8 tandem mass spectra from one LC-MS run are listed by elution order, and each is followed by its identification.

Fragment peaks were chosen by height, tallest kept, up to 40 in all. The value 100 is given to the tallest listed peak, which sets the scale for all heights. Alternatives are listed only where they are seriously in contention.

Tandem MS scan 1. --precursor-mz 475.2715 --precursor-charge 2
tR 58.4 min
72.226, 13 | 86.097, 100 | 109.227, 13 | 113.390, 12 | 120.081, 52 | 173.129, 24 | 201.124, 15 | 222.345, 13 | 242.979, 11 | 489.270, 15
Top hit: LSFIDQVK (90%)
Share of listed intensity explained: 77%
Cleavages seen: 2 of 7
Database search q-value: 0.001
Protein: Nucleoid-associated bacterial family protein (SP_1025, A0A0H2UPT0)
Measured neutral mass: 948.528 Da
Order not shown by the fragments: L1-S2, F3-I4, D5-K8
Fragment matches:
86.097	imm L/I
120.081	imm F
173.129	a2
201.124	b2
489.270	y4

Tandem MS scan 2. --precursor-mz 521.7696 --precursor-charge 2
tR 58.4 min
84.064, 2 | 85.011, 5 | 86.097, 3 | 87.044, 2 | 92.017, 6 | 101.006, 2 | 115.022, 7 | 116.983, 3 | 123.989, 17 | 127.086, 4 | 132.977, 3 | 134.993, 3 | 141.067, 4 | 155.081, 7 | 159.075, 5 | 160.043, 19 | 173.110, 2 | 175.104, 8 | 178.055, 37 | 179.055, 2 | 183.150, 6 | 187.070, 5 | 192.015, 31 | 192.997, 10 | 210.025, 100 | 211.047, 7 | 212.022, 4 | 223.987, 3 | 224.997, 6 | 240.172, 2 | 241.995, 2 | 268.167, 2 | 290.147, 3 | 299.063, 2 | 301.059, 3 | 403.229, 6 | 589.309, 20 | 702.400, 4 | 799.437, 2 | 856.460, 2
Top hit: GEGPIWIDR (90%)
Share of listed intensity explained: 14%
Cleavages seen: 6 of 8
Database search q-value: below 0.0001
Protein: Uncharacterized protein (SP_1145, A0A0H2UQ82)
Measured neutral mass: 1041.525 Da
Order not shown by the fragments: G1-E2, D8-R9
Fragment matches:
86.097	imm L/I
159.075	a2
187.070	b2
290.147	y2
403.229	y3
589.309	y4
702.400	y5
799.437	y6
856.460	y7

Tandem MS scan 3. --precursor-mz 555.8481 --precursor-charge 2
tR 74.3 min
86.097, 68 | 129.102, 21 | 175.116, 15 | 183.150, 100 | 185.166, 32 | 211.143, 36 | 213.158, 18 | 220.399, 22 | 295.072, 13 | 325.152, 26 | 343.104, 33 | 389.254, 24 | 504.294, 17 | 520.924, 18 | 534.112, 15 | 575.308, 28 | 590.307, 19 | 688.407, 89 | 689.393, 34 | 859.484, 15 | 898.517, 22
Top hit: LVPILADTLR (99%)
Share of listed intensity explained: 50%
Cleavages seen: 5 of 9
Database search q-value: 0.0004
Protein: Ribosomal RNA small subunit methyltransferase A (rsmA, Q97NN5)
Measured neutral mass: 1109.682 Da
Order not shown by the fragments: L1-V2, P3-I4, A6-D7, T8-L9
Fragment matches:
86.097	imm L/I
175.116	y1
185.166	a2
211.143	internal PI
213.158	b2
389.254	y3
575.308	y5
688.407	y6
898.517	y8

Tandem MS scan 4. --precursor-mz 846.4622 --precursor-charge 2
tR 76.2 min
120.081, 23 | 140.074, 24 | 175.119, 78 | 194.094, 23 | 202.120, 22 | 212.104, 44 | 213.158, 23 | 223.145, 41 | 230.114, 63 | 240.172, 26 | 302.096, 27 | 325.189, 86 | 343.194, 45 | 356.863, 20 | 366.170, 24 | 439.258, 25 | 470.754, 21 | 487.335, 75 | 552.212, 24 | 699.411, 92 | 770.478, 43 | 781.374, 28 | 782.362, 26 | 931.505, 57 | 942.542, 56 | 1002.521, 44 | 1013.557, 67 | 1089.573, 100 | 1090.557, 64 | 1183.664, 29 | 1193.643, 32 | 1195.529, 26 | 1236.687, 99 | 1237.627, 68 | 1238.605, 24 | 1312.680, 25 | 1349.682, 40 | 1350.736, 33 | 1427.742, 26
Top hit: QTLLFSATMPDAIKR (99%)
Share of listed intensity explained: 48%
Cleavages seen: 9 of 14
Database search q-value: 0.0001
Protein: DEAD-box ATP-dependent RNA helicase CshA (cshA, P0A4D7)
Measured neutral mass: 1690.910 Da
Order not shown by the fragments: Q1-T2, L4-F5, T8-M9, A12-K14
Fragment matches:
120.081	imm F
175.119	y1
202.120	a2
212.104	b2-18
230.114	b2
325.189	b3-18
343.194	b3
439.258	b4-17
487.335	y4
699.411	y6
931.505	y8
1002.521	y9
1089.573	y10
1090.557	b10

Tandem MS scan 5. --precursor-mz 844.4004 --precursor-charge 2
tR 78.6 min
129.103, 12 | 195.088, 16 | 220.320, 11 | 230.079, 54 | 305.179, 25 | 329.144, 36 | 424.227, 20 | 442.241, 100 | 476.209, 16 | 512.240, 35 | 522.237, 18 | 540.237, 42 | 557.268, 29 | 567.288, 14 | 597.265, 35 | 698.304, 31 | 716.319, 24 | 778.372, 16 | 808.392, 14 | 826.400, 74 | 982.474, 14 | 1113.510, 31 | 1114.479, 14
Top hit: DNVFVMMNVATQYR (90%)
Share of listed intensity explained: 31%
Cleavages seen: 6 of 13
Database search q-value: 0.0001
Protein: SPFH domain/Band 7 family (SP_2156, A0A0H2US83)
Measured neutral mass: 1686.786 Da
Order not shown by the fragments: D1-N2, M7-A10, T11-R14
Fragment matches:
230.079	b2
329.144	b3
476.209	b4
557.268	y9^2+
567.288	y4
778.372	y13-17^2+
982.474	y8
1113.510	y9

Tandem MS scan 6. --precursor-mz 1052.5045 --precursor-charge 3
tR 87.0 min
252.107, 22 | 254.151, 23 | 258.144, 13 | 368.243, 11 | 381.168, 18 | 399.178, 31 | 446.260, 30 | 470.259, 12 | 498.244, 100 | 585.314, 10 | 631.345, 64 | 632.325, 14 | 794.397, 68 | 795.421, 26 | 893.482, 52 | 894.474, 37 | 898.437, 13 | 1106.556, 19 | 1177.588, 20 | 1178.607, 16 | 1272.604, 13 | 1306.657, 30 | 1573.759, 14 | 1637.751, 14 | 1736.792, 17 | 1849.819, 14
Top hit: HNFVPMTAGTSEVSDYIEANVVYGQGLEK (90%)
Share of listed intensity explained: 69%
Cleavages seen: 10 of 28
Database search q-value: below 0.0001
Protein: 3-oxoacyl-[acyl-carrier-protein] synthase 2 (fabF, A0A0H2UNK4)
Measured neutral mass: 3154.492 Da
Order not shown by the fragments: H1-N2, P5-A8, G9-Y16, E18-V21, G24-Q25, G26-K29
Fragment matches:
252.107	b2
258.144	y2-18
381.168	b3-18
399.178	b3
446.260	y4
498.244	b4
631.345	y6
794.397	y7
893.482	y8
898.437	b8
1272.604	y24-17^2+
1306.657	y12
1736.792	b16
1849.819	b17

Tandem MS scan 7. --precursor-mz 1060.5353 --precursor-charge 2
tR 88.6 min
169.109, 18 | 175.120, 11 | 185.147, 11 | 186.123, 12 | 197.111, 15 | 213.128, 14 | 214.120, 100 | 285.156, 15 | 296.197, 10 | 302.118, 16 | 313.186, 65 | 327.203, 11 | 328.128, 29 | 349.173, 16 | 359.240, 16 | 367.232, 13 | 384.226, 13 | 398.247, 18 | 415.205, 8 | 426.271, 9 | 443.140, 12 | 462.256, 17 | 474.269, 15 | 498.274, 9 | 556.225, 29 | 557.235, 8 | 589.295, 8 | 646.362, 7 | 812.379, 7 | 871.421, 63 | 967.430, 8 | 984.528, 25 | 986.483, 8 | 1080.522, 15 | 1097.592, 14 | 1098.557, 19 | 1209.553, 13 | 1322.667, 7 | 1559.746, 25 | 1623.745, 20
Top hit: VNVIAPGM(+15.99)IESDMTAILSDK (90%)
Share of listed intensity explained: 41%
Cleavages seen: 9 of 19
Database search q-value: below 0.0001
Protein: 3-oxoacyl-[acyl-carrier-protein] reductase (fabG, A0A0H2UNR2)
Measured neutral mass: 2119.056 Da
Order not shown by the fragments: V1-N2, P6-M8, S11-I16, S18-K20
Fragment matches:
186.123	a2
214.120	b2
302.118	internal PGM(+15.99)
313.186	b3
327.203	internal NVI
349.173	y3
426.271	b4
462.256	y4
812.379	y15^2+
1080.522	y10
1209.553	y11
1322.667	y12
1623.745	y15
Probably co-isolated: LGIPVVAMVDTNTDPDDIDVIIPANDDAIR, charge 3, m/z 1059.87; its peaks: y1 175.120, y3 359.240, y4 474.269, y5 589.295, y8 871.421, y10 1097.592

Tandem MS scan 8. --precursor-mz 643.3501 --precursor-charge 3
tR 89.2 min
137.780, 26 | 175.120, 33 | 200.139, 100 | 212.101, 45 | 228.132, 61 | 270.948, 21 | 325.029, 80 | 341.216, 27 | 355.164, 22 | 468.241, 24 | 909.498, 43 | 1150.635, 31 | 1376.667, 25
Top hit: NLIPNPEQLLQQLHDR (90%)
Share of listed intensity explained: 67%
Cleavages seen: 5 of 15
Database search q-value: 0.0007
Protein: Glycosyl hydrolase, family 31 (SP_0312, A0A0H2UNJ3)
Measured neutral mass: 1927.028 Da
Order not shown by the fragments: N1-L2, P4-E7, Q8-L9, L10-D15
Fragment matches:
175.120	y1
200.139	a2
212.101	internal PN
228.132	b2
341.216	b3
355.164	internal PEQ
909.498	y7
1150.635	y9

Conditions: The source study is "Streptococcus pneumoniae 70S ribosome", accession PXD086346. organism=Streptococcus pneumoniae TIGR4. The sample: strain: TIGR4; material: purified 70S ribosome; extract: in-gel trypsin digest, three gel slices. Proteins were digested with trypsin. The experiment used Q Exactive HF as its mass spectrometer.